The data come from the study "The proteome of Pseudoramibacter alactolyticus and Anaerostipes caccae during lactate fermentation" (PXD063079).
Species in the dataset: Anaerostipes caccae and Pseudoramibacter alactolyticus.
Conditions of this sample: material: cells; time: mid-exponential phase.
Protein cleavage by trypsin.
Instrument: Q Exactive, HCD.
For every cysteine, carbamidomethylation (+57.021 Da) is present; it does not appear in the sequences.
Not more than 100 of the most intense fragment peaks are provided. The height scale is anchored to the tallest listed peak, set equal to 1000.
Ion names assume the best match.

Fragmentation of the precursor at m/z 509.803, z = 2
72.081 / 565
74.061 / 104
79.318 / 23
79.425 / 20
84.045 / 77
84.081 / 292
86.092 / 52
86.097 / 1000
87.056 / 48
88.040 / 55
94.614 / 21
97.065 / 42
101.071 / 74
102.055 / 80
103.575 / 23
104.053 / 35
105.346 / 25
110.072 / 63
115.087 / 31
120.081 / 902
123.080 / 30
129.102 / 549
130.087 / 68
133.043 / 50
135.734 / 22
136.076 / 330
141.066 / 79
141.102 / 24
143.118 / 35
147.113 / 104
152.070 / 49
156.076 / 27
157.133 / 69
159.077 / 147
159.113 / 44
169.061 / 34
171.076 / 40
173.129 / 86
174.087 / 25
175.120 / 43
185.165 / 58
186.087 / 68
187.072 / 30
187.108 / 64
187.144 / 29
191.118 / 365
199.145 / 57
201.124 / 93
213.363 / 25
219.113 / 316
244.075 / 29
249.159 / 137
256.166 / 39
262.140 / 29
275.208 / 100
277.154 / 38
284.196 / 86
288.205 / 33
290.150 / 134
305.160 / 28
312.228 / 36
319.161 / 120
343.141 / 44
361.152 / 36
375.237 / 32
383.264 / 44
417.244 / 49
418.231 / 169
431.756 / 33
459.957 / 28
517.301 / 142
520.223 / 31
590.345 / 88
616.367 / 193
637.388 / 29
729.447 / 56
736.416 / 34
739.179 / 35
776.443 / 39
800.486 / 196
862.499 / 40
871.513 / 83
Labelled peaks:
- 72.081: imm V
- 84.081: imm K-NH3
- 86.097: imm L/I
- 88.040: imm D
- 120.081: imm F
- 129.102: y1-H2O
- 130.087: y1-NH3
- 147.113: y1
- 191.118: a2
- 199.145: VV internal
- 219.113: b2
- 256.166: AAL internal
- 262.140: y2
- 284.196: ALV internal
- 290.150: b3
- 312.228: LVV internal
- 319.161: y3
- 383.264: ALVV internal
- 418.231: y4
- 517.301: y5
- 616.367: y6
- 729.447: y7
- 800.486: y8
- 871.513: y9
Proposed sequence: FAALVVVGDK
Confidence: 99%
Modified residues: none; Molecular formula: C48H79N11O13; Theoretical neutral mass: 1017.5859 Da; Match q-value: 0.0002; Neutral mass: 1017.591 Da